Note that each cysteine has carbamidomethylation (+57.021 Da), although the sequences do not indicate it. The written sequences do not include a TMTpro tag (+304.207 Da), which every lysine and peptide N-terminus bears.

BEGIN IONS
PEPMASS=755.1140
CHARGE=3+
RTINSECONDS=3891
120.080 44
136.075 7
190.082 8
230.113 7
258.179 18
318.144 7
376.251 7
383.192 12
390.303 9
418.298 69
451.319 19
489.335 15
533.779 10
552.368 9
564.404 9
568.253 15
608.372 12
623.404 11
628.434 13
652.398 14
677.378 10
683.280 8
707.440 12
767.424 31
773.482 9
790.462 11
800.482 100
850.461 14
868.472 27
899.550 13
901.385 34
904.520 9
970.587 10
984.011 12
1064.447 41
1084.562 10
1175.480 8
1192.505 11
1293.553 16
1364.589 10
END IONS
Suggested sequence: GVFVQSVLPYFVATK 0.90
Formula: C97[13C]14H173N19[15N]4O26; Monoisotopic mass: 2262.3273 Da; Explained intensity: 17%; Bonds covered: 5 of 14; From protein: Very-long-chain 3-oxoacyl-CoA reductase (HSD17B12, Q53GQ0); Position in protein: 224-238; Precursor neutral mass: 2262.320 Da; Order not shown by the fragments: G1-F3, Q5-V12
Peak identities: [(451.32, "y1 +K"), (552.37, "y2 +T"), (623.40, "y3 +A"), (608.37, "b3 +GVF"), (707.44, "b4 +V"), (904.52, "b6-H2O"), (120.08, "imm(F)"), (136.08, "imm(Y)")]

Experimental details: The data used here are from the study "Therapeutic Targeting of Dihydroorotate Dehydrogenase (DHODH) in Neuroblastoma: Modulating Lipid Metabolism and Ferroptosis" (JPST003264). The biological source of the sample is Homo sapiens. Cells lysed in SDC/SLS phase-transfer buffer, reduced, alkylated, Lys-C/trypsin digested, TMTpro 18-plex labelled, pooled, high-pH reversed-phase fractionated into 8 fractions; nano-LC C18 50 min gradient, Orbitrap Fusion Lumos DDA HCD MS2. The sample: strain: SK-N-BE(2)C; material: cells; medium: DMEM with 10% fetal bovine serum; mixed conditions: Regorafenib vs DMSO vehicle, DHODH shRNA knockdown vs LacZ control; fraction: fraction 7. The protease here was trypsin. Fragmentation: HCD; instrument: Orbitrap Fusion Lumos.